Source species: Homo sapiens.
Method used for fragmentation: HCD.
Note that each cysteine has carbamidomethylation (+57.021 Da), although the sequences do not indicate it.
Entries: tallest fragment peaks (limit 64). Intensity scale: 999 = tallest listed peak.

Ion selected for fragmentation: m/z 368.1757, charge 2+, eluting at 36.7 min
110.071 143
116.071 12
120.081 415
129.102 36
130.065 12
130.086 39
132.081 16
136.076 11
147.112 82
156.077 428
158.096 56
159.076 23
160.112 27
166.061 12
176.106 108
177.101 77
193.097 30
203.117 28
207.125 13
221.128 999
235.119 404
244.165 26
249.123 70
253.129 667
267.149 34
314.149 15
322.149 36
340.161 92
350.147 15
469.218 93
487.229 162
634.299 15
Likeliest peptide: TFFSPH
Posterior probability: 98%
PTMs: none
Precursor error: -2.6 ppm
Share of listed intensity explained: 84%
Backbone bonds with an ion: 5 of 5
Order not fixed by the main ion series: none
Identified fragments:
110.071,immonium H
120.081,immonium F
156.077,y1
221.128,a2
235.119,y2-18
249.123,b2
253.129,y2
322.149,y3-18
340.161,y3
469.218,y4-18
487.229,y4
634.299,y5